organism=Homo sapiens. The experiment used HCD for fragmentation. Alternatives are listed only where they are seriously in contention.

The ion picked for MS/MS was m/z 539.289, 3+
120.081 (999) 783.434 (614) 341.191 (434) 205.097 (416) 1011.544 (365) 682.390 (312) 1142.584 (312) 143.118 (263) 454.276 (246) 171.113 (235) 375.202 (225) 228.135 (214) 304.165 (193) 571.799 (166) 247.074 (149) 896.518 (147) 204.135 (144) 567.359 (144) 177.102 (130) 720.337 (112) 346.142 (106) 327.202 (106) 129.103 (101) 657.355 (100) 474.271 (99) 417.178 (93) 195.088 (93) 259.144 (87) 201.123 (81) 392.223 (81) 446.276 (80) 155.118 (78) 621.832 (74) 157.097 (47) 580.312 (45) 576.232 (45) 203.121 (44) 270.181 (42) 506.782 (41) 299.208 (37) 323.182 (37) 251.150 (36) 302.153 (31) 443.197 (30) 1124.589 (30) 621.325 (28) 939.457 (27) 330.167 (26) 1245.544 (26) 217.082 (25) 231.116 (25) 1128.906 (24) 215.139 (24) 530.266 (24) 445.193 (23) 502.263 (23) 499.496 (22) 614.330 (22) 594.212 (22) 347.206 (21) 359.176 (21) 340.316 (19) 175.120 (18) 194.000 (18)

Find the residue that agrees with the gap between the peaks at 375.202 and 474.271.
Gap: 99.069 | Match: valine (V) | Residue mass: 99.068

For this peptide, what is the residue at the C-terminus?
Lysine, written K.

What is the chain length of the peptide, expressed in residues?
The peptide has 15 residues.

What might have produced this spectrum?
FGVAVMDITDIIHGK, probability 99%

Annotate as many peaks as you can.
120.08 is immonium F, 129.10 is y1-H2O, 143.12 is int VA-CO, 157.10 is int GV, 171.11 is int VA, 177.10 is a2, 195.09 is int HG, 203.12 is int VM-CO, 204.14 is y2, 205.10 is b2, 215.14 is int IT, 217.08 is int TD, 228.14 is int GVA, 231.12 is int VM, 247.07 is int MD, 251.15 is int IH, 270.18 is int VAV, 302.15 is int AVM, 304.17 is b3, 323.18 is y3-H2O, 327.20 is int GVAV, 330.17 is int DIT, 341.19 is y3, 346.14 is int VMD, 347.21 is a4, 375.20 is b4, 392.22 is y7++, 417.18 is int AVMD, 445.19 is int DITD, 446.28 is a5, 454.28 is y4, 474.27 is b5, 567.36 is y5, 571.80 is y10++, 621.33 is y11++, 682.39 is y6, 720.34 is b7, 783.43 is y7, 896.52 is y8, 1011.54 is y9, 1142.58 is y10

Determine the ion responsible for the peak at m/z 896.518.
The annotation at m/z 896.518 is y8, which stands for the last 8 residues (ITDIIHGK), charge 1+.

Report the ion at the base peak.
m/z 120.081, ion immonium F, the immonium ion of phenylalanine.

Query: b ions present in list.
b2, b3, b4, b5 and b7.

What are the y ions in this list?
y2, y3, y4, y5, y6, y7, y8, y9, y10 and y11.